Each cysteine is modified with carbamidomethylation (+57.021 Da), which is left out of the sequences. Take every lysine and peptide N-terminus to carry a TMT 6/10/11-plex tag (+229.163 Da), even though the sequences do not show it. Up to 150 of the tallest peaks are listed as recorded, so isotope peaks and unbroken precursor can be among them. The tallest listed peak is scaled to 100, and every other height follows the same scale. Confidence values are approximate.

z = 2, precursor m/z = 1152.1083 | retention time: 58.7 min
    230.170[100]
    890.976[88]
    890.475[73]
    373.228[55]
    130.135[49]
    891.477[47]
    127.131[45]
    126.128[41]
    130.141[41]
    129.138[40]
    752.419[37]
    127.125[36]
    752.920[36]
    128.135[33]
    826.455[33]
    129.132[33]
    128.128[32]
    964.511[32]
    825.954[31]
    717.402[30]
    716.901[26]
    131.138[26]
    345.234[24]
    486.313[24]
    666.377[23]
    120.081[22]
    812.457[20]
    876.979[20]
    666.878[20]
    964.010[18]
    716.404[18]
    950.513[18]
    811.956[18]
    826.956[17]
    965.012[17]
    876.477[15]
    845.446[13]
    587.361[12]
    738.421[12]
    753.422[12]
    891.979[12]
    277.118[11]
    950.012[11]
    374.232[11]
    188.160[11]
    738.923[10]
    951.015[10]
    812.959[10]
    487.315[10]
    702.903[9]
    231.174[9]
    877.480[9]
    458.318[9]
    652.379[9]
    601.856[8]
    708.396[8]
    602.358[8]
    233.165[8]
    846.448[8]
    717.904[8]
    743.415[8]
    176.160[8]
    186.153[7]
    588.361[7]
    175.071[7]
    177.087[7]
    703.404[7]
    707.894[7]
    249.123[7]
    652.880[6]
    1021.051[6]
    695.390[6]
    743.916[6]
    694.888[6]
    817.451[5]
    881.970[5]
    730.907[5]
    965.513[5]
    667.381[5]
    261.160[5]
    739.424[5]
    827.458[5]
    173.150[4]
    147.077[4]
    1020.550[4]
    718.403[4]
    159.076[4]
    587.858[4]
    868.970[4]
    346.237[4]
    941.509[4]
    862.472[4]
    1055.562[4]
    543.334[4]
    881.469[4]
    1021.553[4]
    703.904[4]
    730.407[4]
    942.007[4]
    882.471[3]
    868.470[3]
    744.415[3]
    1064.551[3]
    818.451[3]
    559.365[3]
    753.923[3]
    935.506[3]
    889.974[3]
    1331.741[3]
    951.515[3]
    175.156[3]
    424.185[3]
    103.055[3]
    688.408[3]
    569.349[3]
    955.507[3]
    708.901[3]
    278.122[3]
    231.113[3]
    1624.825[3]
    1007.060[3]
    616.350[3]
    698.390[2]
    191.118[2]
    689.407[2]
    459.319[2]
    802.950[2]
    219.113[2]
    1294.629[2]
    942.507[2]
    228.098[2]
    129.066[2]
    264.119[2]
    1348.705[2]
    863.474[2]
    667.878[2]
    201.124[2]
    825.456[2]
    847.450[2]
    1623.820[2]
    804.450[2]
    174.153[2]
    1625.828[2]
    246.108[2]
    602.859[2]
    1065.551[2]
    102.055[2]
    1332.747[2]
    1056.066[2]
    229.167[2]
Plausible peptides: {"E(me)LTEEKETAFEFLSSA": "probable"}
Mods: methylation on E1
Explained intensity: 78%
Cleavages seen: 13 of 15
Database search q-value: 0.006
Source protein: Malate dehydrogenase, cytoplasmic (Mdh1, P14152)
Order taken from the database: K6-E7, S15-A16
Interpreted peaks: 102.055 [immonium E], 120.081 [immonium F], 126.128 [tag reporter], 127.125 [tag reporter], 127.131 [tag reporter], 128.128 [tag reporter], 128.135 [tag reporter], 129.132 [tag reporter], 129.138 [tag reporter], 130.135 [tag reporter], 130.141 [tag reporter], 131.138 [tag reporter], 147.077 [int(SS-28)], 159.076 [y2-18], 175.071 [int(SS)], 177.087 [y2], 191.118 [int(AF-28)], 201.124 [int(LS)], 219.113 [int(AF)], 230.170 [cleaved tag], 231.174 [cleaved tag+i], 233.165 [int(FL-28)], 246.108 [y3-18], 249.123 [int(FE-28)], 261.160 [int(FL)], 264.119 [y3], 277.118 [int(FE)], 278.122 [int(FE)+i], 345.234 [a1], 346.237 [a1+i], 373.228 [b1], 374.232 [b1+i], 424.185 [int(FEF)], 458.318 [a2], 459.319 [a2+i], 486.313 [b2], 487.315 [b2+i], 559.365 [a3], 569.349 [b3-18], 587.361 [b3], 588.361 [b3+i], 616.350 [int(EEK)], 688.408 [a4], 689.407 [a4+i], 698.390 [b4-18], 707.894 [b8-18^2], 708.396 [b8-18^2+i], 708.901 [b8-18^2+2i], 716.404 [b4], 716.901 [b8^2], 717.402 [int(TEEK)], 718.403 [int(TEEK)+i], 743.415 [b9-18^2], 743.916 [b9-18^2+i], 744.415 [b9-18^2+2i], 752.419 [b9^2], 752.920 [b9^2+i], 753.422 [b9^2+2i], 753.923 [b9^2+3i], 817.451 [a5], 818.451 [a5+i], 825.954 [b10^2], 826.455 [b10^2+i], 826.956 [b10^2+2i], 827.458 [b10^2+3i], 845.446 [b5], 846.448 [b5+i], 847.450 [b5+2i], 881.469 [b11-18^2], 881.970 [b11-17^2], 882.471 [b11-17^2+i], 890.475 [b11^2], 890.976 [b11^2+i], 891.477 [b11^2+2i], 891.979 [b11^2+3i], 964.010 [b12^2], 964.511 [b12^2+i], 965.012 [b12^2+2i], 965.513 [b12^2+3i], 1020.550 [b13^2], 1021.051 [b13^2+i], 1021.553 [b13^2+2i], 1055.562 [b14-17^2], 1056.066 [b14-17^2+i], 1331.741 [b7], 1332.747 [b7+i]

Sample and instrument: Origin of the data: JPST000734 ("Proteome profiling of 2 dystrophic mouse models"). Material from Mus musculus was analysed. Digest: trypsin. Instrument and fragmentation method: Q Exactive, HCD.